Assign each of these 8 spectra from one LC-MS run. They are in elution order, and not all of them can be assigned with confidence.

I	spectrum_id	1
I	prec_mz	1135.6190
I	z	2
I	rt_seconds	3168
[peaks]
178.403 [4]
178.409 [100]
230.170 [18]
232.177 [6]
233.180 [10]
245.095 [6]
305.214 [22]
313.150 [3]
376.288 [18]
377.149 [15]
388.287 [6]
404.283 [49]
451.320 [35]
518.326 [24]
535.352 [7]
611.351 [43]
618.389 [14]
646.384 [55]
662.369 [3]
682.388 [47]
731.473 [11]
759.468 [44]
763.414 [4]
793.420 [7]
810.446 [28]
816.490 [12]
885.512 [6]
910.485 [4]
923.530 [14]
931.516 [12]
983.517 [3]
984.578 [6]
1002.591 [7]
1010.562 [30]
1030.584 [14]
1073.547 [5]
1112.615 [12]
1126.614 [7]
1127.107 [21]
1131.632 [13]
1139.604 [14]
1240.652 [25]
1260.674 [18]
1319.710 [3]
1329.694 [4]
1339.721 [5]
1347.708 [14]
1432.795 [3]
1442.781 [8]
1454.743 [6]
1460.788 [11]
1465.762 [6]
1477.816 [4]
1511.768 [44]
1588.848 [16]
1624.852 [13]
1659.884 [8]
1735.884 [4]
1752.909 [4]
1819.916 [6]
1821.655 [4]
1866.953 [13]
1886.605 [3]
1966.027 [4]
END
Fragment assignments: b3 (646.384); b1 (404.283); y3 (682.388); y11 (1511.768); b4 (759.468); y2 (611.351); y1 (451.320); y6 (1010.562); y4 (810.446); y8 (1240.652); b2 (518.326); intact tag (305.214); prec-NH3(2+) (1127.107); a1 (376.288); b9 (1260.674); b12 (1588.848); y5 (923.530); a3 (618.389); b7 (1030.584); y7 (1139.604); b10 (1347.708); y14 (1866.953); y12 (1624.852); b8 (1131.632); b6 (931.516); b5 (816.490); b11 (1460.788); a4 (731.473); b11-H2O (1442.781); b13 (1659.884); a7 (1002.591); prec-H2O(2+) (1126.614); y4-NH3 (793.420); b14 (1819.916); y10 (1454.743); y9 (1339.721); y13 (1752.909); b10-H2O (1329.694); y13-NH3 (1735.884); a10 (1319.710); a11 (1432.795)
Peptide call: [TMTpro]-VNQIGS[Formyl]VTESLQAC[Carbamidomethyl]K[TMTpro]
Est. probability: 65%
Competing matches: [TMTpro]-VNQIGS[Formyl]VTESIQAC[Carbamidomethyl]K[TMTpro] 25%
The I/L forms fit the peaks equally well.

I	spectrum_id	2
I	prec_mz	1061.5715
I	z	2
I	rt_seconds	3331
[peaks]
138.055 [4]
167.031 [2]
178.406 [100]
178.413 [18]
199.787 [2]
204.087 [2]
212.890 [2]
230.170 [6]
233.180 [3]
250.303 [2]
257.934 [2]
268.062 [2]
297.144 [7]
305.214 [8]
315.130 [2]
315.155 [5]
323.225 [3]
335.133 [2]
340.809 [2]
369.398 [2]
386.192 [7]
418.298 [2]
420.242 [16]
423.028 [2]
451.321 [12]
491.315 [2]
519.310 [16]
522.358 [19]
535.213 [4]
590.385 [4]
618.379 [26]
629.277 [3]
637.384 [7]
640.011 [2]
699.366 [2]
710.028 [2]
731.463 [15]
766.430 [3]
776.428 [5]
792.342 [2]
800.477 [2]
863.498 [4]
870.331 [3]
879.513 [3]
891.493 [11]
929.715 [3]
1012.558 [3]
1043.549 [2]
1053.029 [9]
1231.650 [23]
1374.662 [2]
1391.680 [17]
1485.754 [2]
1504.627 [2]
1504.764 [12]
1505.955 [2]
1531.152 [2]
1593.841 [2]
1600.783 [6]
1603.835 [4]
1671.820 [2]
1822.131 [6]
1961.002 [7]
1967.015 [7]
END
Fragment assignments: b3 (618.379); y9 (1231.650); y2 (522.358); y10 (1391.680); b2 (519.310); b1 (420.242); b4 (731.463); y1 (451.321); y11 (1504.764); b5 (891.493); intact tag (305.214); y3 (637.384); b12 (1600.783); y12 (1603.835); a5 (863.498); a3 (590.385); y4 (766.430); y5 (879.513); b13 (1671.820); y10-NH3 (1374.662); a2 (491.315); b11 (1485.754)
Peptide call: [TMTpro]-DVVIC[Carbamidomethyl]PD[Dehydrated]ASLEDAK[TMTpro]
Est. probability: 55%
Competing matches: [TMTpro]-DVVIC[Carbamidomethyl]PDAS[Dehydrated]LEDAK[TMTpro] 30%; something unlisted 15%
The peaks do not settle the modification site.
Protein's organism: Homo sapiens

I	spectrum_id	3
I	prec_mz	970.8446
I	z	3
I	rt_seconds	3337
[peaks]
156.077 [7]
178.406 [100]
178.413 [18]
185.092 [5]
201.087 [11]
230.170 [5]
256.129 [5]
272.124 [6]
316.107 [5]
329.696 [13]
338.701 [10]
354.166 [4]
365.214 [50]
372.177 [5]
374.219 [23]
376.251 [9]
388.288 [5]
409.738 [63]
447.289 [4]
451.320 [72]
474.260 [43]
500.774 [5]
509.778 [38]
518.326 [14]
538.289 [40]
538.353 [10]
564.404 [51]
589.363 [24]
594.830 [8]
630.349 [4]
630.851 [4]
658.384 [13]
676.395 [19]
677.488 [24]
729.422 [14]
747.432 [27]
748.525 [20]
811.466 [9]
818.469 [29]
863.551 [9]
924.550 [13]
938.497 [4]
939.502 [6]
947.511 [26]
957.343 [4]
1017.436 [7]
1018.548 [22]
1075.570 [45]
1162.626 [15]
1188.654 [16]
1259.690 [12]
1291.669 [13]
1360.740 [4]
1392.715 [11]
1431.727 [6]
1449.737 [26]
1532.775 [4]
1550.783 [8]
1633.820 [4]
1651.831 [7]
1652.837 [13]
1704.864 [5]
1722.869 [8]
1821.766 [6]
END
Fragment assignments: y1 (451.320); y2 (564.404); b10 (1075.570); b7 (818.469); b6 (747.432); y11 (1449.737); b8 (947.511); y3 (677.488); b4 (589.363); b9 (1018.548); y4 (748.525); b5 (676.395); b11 (1188.654); y8 (1162.626); b3 (518.326); b6-H2O (729.422); y13 isotope (1652.837); b5-H2O (658.384); y9 (1291.669); b12 (1259.690); internal-AE (201.087); y10 (1392.715); y5 (863.551); b1 (376.251); y12 (1550.783); y14 (1722.869); y13 (1651.831); internal-AAE (272.124); y11-H2O (1431.727); y14-H2O (1704.864); b2 (447.289); y12-H2O (1532.775); y13-H2O (1633.820); b13 (1360.740)
Peptide call: [TMTpro]-AAAASAAEAGIATTGTED[Dehydrated]SDDALLK[TMTpro]
Est. probability: 35%
Competing matches: [TMTpro]-AAAASAAEAGIATTGTEDSD[Dehydrated]DALLK[TMTpro] 35%; [TMTpro]-AAAASAAEAGIATTGTEDS[Dehydrated]DDALLK[TMTpro] 20%; something unlisted 10%
The peaks do not settle the modification site.

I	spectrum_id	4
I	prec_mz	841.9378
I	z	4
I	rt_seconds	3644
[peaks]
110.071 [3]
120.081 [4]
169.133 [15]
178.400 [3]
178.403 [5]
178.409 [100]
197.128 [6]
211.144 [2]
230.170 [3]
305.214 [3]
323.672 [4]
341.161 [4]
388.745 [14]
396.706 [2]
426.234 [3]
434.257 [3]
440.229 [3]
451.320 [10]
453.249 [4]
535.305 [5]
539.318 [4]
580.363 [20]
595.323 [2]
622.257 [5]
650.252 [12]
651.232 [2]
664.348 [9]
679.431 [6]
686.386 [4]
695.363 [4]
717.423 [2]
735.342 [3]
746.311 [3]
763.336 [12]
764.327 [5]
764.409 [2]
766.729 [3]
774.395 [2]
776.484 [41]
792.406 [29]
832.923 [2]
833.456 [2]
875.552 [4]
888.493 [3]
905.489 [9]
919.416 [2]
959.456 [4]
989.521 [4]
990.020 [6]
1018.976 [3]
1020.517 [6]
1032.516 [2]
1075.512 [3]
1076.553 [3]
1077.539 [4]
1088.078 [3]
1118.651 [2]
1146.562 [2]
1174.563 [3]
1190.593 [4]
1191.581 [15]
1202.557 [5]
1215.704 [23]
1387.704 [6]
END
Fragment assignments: y4 (776.484); b4 (792.406); y8 (1215.704); y2 (580.363); b8 (1191.581); internal-PV-CO (169.133); y4(2+) (388.745); internal-PDENGH (650.252); y1 (451.320); b5 (905.489); b3 (664.348); y15(2+) isotope (990.020); b6 (1020.517); internal-PV (197.128); b10 (1387.704); y3 (679.431); b2 (535.305); y15(2+) (989.521); y5 (875.552); b7 (1077.539); internal-PGW (341.161); b16(2+) (1018.976); b1 (434.257); b8-NH3 (1174.563); b17(2+) (1075.512); internal-PGWV (440.229); intact tag (305.214); imm H (110.071); internal-IP (211.144); y7 (1118.651); b4-H2O (774.395); a4 (764.409)
Peptide call: [TMTpro]-ETEQIN[Deamidated]GNPVPDENGHIPGWVPVEK[TMTpro]
Est. probability: 98%
Precursor mass error: -0.3 ppm | Cleavages seen: 17 of 24 | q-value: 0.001 | Protein's organism: Homo sapiens | Order not shown by the fragments: P9-V10, P11-H16, G19-W20

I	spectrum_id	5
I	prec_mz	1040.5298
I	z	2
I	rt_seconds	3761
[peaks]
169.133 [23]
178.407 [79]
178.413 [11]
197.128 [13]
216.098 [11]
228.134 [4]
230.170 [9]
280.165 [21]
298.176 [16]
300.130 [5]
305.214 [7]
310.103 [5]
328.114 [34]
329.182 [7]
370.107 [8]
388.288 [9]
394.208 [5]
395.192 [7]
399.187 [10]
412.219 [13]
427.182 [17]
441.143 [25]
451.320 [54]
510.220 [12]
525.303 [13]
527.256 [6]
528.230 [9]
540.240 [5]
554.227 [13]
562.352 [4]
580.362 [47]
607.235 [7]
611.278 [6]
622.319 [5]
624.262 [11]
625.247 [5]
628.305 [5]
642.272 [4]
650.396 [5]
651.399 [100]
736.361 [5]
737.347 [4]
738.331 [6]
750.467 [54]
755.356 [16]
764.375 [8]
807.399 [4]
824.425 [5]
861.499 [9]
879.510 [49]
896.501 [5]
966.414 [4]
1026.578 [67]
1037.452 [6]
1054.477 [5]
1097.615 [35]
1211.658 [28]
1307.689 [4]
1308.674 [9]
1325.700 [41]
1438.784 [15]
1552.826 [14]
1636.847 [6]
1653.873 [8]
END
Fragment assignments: y3 (651.399); y6 (1026.578); y4 (750.467); y1 (451.320); y5 (879.510); y2 (580.362); y9 (1325.700); y7 (1097.615); b3 (328.114); y8 (1211.658); internal-PV-CO (169.133); internal-PVT-H2O (280.165); b4 (427.182); internal-PVT (298.176); b7 (755.356); y10 (1438.784); y11 (1552.826); internal-PVTNL (525.303); internal-PVTN (412.219); internal-PV (197.128); b5-H2O (510.220); internal-TN (216.098); b6-H2O (624.262); a4 (399.187); y5-H2O (861.499); b5 (528.230); y9-NH3 (1308.674); y12 (1653.873); intact tag (305.214); internal-TNL (329.182); b10-NH3 (1037.452); y12-NH3 (1636.847); b7-NH3 (738.331); b10 (1054.477); internal-NNA (300.130); b3-H2O (310.103); b6-NH3 (625.247); b6 (642.272); b7-H2O (737.347); internal-NL (228.134); y2-H2O (562.352); y9-H2O (1307.689); b9-NH3 (966.414)
Peptide call: DDPVTNLNNAFEVAEK[TMTpro]
Est. probability: 99%
Precursor mass error: +0.3 ppm | Cleavages seen: 13 of 15 | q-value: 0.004 | Protein's organism: Homo sapiens | Order not shown by the fragments: D1-P3

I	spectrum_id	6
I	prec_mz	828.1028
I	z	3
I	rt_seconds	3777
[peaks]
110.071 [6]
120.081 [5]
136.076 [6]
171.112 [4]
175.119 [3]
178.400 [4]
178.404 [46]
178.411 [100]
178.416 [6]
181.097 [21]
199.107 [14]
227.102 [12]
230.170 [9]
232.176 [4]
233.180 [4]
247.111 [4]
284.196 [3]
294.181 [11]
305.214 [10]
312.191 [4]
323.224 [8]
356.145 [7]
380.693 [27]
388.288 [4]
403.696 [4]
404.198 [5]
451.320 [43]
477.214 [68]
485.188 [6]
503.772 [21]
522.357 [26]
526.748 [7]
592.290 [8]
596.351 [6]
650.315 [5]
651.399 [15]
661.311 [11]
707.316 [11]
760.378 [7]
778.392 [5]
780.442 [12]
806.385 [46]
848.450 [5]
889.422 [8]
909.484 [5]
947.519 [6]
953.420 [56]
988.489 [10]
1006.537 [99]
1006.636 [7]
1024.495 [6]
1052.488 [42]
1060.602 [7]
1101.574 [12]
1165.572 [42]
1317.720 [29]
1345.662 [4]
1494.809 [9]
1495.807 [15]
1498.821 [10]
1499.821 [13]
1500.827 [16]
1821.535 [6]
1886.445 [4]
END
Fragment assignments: y6 (1006.537); b6 (953.420); b5 (806.385); y1 (451.320); b7 (1052.488); b8 (1165.572); y9 (1317.720); y2 (522.357); internal-PT-H2O (181.097); y6(2+) (503.772); y3 (651.399); internal-PT (199.107); y4 (780.442); internal-PE (227.102); b8-CH4SO (1101.574); b4 (707.316); internal-LPT-H2O (294.181); b7-CH4SO (988.489); intact tag (305.214); b6-CH4SO (889.422); b3 (592.290); internal-PEE (356.145); a7 (1024.495); internal-PEEE (485.188); a5 (778.392); y5 (909.484); b10-H2O (1345.662); internal-PT-CO (171.112); internal-LPT (312.191); internal-VM[Oxidation] (247.111)
Peptide call: [TMTpro]-DGDS[Formyl]VM[Oxidation]VLPTIPEEEAK[TMTpro]
Est. probability: 90%
Precursor mass error: +2.4 ppm | Cleavages seen: 12 of 16 | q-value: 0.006 | Protein's organism: Homo sapiens | Order not shown by the fragments: D1-D3, P9-I11

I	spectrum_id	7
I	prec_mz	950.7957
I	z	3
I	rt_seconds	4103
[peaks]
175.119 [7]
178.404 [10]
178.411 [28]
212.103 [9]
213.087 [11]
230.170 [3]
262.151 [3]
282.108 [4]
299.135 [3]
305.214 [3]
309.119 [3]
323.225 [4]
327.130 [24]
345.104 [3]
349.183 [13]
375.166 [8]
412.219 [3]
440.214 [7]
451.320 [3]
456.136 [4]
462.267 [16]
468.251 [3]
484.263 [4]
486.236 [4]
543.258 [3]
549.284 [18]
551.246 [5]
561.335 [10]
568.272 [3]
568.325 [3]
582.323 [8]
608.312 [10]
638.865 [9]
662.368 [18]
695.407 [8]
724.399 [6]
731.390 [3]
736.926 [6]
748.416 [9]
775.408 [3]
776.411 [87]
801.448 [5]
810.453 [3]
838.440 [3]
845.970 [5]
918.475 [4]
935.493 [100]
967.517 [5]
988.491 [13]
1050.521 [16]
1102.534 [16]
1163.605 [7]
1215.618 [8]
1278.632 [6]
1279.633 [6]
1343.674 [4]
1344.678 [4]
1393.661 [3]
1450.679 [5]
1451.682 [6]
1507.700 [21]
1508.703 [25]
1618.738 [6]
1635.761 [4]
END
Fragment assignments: y8 (935.493); b4 (776.411); y14 isotope (1508.703); internal-NPD (327.130); y14 (1507.700); b2 (549.284); b3 (662.368); y4 (462.267); y9 (1050.521); b7 (1102.534); b6 (988.491); y3 (349.183); internal-PD (213.087); y5 (561.335); a4 (748.416); internal-NP (212.103); b8 (1215.618); internal-PNY (375.166); internal-DLNP (440.214); y10 (1163.605); y1 (175.119); y11 isotope (1279.633); y11 (1278.632); y15-NH3 (1618.738); y13 isotope (1451.682); y6 (724.399); y13 (1450.679); b9 isotope (1344.678); y8-NH3 (918.475); y15 (1635.761); b9 (1343.674); y7 (838.440); y12 (1393.661); internal-PDNLQ (568.272); intact tag (305.214); y2 (262.151); y8(2+) (468.251); internal-GGDD (345.104)
Peptide call: [TMTpro]-T[Formyl]DLNPDNLQGGDDLDPNYVLSSR
Est. probability: 90%
Precursor mass error: +0.4 ppm | Cleavages seen: 20 of 22 | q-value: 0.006 | Protein's organism: Homo sapiens | Order not shown by the fragments: T1-D2, P5-D6

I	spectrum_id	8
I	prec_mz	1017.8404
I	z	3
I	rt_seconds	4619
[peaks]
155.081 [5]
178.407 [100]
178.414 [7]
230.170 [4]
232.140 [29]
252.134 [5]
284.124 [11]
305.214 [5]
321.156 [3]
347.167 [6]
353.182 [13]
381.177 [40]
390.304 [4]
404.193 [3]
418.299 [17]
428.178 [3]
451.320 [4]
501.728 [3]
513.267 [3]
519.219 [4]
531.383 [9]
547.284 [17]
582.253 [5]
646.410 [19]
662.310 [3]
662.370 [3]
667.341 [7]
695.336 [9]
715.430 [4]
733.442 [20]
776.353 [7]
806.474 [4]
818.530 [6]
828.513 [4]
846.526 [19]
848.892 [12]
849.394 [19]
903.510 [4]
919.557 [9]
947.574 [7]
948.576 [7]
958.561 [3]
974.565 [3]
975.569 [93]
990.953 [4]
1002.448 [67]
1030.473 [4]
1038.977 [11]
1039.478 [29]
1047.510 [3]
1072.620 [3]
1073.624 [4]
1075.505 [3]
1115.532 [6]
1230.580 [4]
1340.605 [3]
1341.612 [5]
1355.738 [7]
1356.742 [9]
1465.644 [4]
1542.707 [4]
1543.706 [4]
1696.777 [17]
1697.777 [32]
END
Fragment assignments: b6 (975.569); y9 (1002.448); internal-EPPG (381.177); y16 isotope (1697.777); y2 (232.140); b4 (733.442); b3 (646.410); b5 (846.526); y16(2+) isotope (849.394); y16 (1696.777); b1 (418.299); y5 (547.284); y16(2+) (848.892); internal-PGE (284.124); y20(2+) (1038.977); b2 (531.383); b10 isotope (1356.742); b10 (1355.738); a6 isotope (948.576); a6 (947.574); y7 (776.353); a5 (818.530); y10 (1115.532); y3 (347.167); internal-PPG (252.134); internal-PG (155.081); internal-PGPST[Formyl]N (582.253); y12-H2O isotope (1341.612); intact tag (305.214); b5-H2O (828.513); y14 isotope (1543.706); y20-NH3(2+) (1030.473); b4-H2O (715.430); a1 (390.304); y14 (1542.707); b7 isotope (1073.624); internal-PST[Formyl]N (428.178); y6 (662.310); y12-H2O (1340.605); b7 (1072.620); y9(2+) (501.728)
Peptide call: [TMTpro]-LLDSLEPPGEPGPST[Formyl]NIPENDTVDGR
Est. probability: 60%
Competing matches: [TMTpro]-LLDSLEPPGEPGPS[Formyl]TNIPENDTVDGR 25%; something unlisted 15%
The peaks do not settle the modification site.
Protein's organism: Homo sapiens

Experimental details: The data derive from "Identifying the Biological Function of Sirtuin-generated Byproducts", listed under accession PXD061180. The material is from Homo sapiens. Protease for the digest: trypsin. Fragmentation by HCD; spectra measured on Orbitrap Fusion Lumos.